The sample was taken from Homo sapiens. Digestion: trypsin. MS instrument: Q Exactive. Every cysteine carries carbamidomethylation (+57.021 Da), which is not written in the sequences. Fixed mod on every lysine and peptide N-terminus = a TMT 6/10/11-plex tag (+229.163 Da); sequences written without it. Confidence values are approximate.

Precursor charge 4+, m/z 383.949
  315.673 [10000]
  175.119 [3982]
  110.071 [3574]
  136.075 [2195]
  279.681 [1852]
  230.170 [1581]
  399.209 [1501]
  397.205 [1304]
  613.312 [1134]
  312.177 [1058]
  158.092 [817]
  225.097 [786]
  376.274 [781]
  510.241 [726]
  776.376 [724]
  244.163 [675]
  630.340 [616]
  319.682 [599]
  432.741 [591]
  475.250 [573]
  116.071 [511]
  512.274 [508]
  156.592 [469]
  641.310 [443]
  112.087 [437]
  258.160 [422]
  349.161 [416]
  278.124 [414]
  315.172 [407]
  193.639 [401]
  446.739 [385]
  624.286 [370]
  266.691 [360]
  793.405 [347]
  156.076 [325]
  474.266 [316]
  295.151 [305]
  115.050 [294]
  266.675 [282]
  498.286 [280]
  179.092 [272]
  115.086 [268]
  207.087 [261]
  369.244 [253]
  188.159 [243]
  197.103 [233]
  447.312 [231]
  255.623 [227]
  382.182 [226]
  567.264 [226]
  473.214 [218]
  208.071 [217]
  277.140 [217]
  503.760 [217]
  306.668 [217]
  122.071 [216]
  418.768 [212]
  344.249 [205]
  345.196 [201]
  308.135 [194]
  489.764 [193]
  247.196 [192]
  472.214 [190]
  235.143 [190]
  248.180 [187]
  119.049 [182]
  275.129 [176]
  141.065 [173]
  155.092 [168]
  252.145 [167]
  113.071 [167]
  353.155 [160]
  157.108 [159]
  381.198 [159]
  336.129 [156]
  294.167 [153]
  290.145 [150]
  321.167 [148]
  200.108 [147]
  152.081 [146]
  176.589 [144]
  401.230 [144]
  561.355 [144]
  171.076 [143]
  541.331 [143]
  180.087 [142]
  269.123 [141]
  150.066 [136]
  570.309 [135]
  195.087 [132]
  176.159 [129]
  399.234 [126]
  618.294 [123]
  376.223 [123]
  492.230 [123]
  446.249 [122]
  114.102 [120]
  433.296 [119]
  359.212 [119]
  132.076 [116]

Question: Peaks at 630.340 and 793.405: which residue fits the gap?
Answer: Gap 163.065: tyrosine (Y), residue mass 163.063.

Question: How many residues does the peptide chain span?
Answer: It contains 11 residues.

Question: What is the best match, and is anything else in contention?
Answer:
* REDYVGGQSHR | 99%

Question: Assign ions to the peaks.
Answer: 110.07 [H immonium] | 112.09 [R-NH3 immonium] | 115.05 [int GG] | 136.08 [Y immonium] | 156.59 [y2++] | 157.11 [y1-H2O] | 158.09 [y1-NH3] | 175.12 [y1] | 193.64 [b1++] | 197.10 [int SH-CO] | 200.11 [y3++] | 207.09 [int SH-H2O] | 225.10 [int SH] | 230.17 [intact tag] | 255.62 [y4-NH3++] | 258.16 [b2++] | 294.17 [y2-H2O] | 295.15 [y2-NH3] | 306.67 [b3-H2O++] | 312.18 [y2] | 315.67 [b3++] | 353.16 [int QSH] | 381.20 [y3-H2O] | 382.18 [y3-NH3] | 397.21 [b4++] | 399.21 [y3] | 446.74 [b5++] | 475.25 [b6++] | 498.29 [b2-NH3] | 503.76 [b7++] | 510.24 [y4-NH3] | 567.26 [y5-NH3] | 613.31 [b3-NH3] | 624.29 [y6-NH3] | 630.34 [b3] | 641.31 [y6] | 776.38 [b4-NH3] | 793.41 [b4]

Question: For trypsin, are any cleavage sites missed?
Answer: 1: after R1.